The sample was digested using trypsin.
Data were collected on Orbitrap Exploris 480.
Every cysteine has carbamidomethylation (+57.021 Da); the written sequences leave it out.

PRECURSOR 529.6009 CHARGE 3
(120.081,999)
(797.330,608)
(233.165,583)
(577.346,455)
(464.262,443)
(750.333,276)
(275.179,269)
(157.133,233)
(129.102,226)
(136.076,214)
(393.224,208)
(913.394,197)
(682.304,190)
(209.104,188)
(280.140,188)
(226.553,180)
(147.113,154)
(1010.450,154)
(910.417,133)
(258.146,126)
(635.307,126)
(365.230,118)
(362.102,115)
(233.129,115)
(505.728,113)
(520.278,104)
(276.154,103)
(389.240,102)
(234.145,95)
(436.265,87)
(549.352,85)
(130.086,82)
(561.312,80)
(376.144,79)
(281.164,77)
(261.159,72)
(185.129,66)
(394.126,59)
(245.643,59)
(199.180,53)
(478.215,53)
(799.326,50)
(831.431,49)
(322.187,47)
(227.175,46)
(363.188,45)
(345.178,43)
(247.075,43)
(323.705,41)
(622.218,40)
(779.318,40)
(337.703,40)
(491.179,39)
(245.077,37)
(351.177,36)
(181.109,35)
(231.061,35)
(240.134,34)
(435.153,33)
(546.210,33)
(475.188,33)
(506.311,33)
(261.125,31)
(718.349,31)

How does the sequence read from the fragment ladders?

The precursor has m/z 529.6009 and charge 3+, which gives a neutral mass of 1585.781 Da.

y series (read from the C-terminus; start 19.018, water plus a proton):
y1 147.113: +128.095 = K
y2 276.154: +129.041 = E
y3 389.240: +113.086 = L/I
y4 520.278: +131.038 = M
y5 635.307: +115.029 = D
y6 750.333: +115.026 = D
y7 913.394: +163.061 = Y
y8 1010.450: +97.056 = P
From the last y ion to the intact peptide (MH+): 576.34 = unidentified residues

b-ion series, N-terminus onward, starting at 1.007 (a proton):
b2 185.129: +184.122 = a gap, perhaps A + L/I
b4 393.224: +208.095 = a gap, perhaps A + H
b5 464.262: +71.038 = A
b6 577.346: +113.084 = L/I

Partial sequence: [184.122][208.095]ALPYDDMLEK. Mass does not tell L from I, so L stands for either.

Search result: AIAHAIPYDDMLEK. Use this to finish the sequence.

AI weighs 184.121, for the gap of 184.122.
AH weighs 208.096, for the gap of 208.095.
Whole peptide: calculated 1585.781 Da, measured 1585.781.

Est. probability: 0.99
Peak assignments:
  147.113 y1
  276.154 y2
  389.240 y3
  520.278 y4
  635.307 y5
  750.333 y6
  913.394 y7
  1010.450 y8
  505.728 y8++
  185.129 b2
  393.224 b4
  464.262 b5
  577.346 b6
  337.703 b7++
  129.102 y1-H2O
  130.086 y1-NH3
  258.146 y2-H2O
  157.133 a2
  365.230 a4
  436.265 a5
  549.352 a6
  280.140 AHA internal
  322.187 IAH internal
  362.102 DDM internal
  394.126 YDD internal
  475.188 DDML internal
  491.179 PYDD internal
  622.218 PYDDM internal
  136.076 imm(Y)